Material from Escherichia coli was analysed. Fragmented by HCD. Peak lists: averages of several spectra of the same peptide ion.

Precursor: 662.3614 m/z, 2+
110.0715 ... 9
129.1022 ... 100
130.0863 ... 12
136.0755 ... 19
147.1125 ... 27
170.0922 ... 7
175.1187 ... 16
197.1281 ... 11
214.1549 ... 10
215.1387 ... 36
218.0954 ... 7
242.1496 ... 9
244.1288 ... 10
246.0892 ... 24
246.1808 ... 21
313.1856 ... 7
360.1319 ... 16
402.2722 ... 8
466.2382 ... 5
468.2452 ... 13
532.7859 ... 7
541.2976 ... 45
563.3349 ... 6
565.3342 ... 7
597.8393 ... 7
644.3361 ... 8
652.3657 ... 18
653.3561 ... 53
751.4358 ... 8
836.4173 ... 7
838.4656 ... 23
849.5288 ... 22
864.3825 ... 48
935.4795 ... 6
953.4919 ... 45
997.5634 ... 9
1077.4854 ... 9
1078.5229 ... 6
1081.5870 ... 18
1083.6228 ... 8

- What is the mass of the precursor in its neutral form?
  M = (m/z − 1.00728) × 2 = 1322.708 Da.

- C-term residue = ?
  It is lysine (K).

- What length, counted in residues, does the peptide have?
  It has 12 residues.

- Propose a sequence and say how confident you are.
  EIKDSVSYGVVK 99%

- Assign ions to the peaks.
  129.1022 = y1-H2O; 130.0863 = y1-NH3; 136.0755 = Y immonium; 147.1125 = y1; 215.1387 = a2; 244.1288 = internal KD; 246.1808 = y2; 402.2722 = y4; 468.2452 = b4-H2O; 532.7859 = y10-NH3^2+; 541.2976 = y10^2+; 565.3342 = y5; 597.8393 = y11^2+; 652.3657 = y6; 653.3561 = precursor-H2O^2+; 751.4358 = y7; 838.4656 = y8; 935.4795 = y9-H2O; 953.4919 = y9; 1081.5870 = y10

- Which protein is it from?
  Fructose-bisphosphate aldolase class 2 (fbaA, P0AB71), residues 274 to 285.

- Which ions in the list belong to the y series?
  y1, y2, y4, y5, y6, y7, y8, y9, y10 and y11.

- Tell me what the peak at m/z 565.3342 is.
  That peak, m/z 565.3342, is y5: the last 5 residues (YGVVK), charge 1+.